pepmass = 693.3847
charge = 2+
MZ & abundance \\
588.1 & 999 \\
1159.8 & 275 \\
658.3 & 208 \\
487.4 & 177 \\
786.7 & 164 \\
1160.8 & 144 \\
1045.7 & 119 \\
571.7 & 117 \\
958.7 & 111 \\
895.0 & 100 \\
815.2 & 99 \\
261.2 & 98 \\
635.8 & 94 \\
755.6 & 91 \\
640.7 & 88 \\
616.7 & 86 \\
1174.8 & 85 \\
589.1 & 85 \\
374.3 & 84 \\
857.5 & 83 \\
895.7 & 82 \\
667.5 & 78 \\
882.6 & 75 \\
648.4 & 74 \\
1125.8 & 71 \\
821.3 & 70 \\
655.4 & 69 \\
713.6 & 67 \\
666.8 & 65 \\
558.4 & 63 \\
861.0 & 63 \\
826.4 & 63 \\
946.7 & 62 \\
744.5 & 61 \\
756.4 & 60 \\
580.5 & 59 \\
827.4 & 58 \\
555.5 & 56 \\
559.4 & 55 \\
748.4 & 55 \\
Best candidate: LLNSD(cam)LGELINK [highly likely]
Elemental formula: C60H104N16O21; Precursor error: -1.0 ppm; Intensity explained: 37%; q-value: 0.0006; Protein: Focal adhesion kinase 1 (PTK2, Q05397); Protein's organism: Homo sapiens; Order not fixed by the main ion series: N11-K12
Peak labels:
  261.2 y(2)+
  374.3 y(3)+
  487.4 y(4)+
  571.7 y(10)-H2O++
  580.5 y(10)++
  616.7 y(5)+
  655.4 y(6)-H2O+
  713.6 b(6)+
  786.7 y(7)+
  882.6 b(8)-NH3+
  958.7 y(8)+
  1045.7 y(9)+
  1125.8 b(10)+
  1159.8 y(10)+
  1160.8 y(10)+ M+1

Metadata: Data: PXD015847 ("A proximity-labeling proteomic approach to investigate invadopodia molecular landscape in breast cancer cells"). Sample: Homo sapiens. Sample conditions: strain: MDA-MB-231; material: cells; extract: avidin pulldown of biotinylated proteins. Enzymatic digestion was performed using trypsin. Measurements were performed with LTQ Orbitrap Velos as the instrument. Fragment tolerance: 0.5 m/z.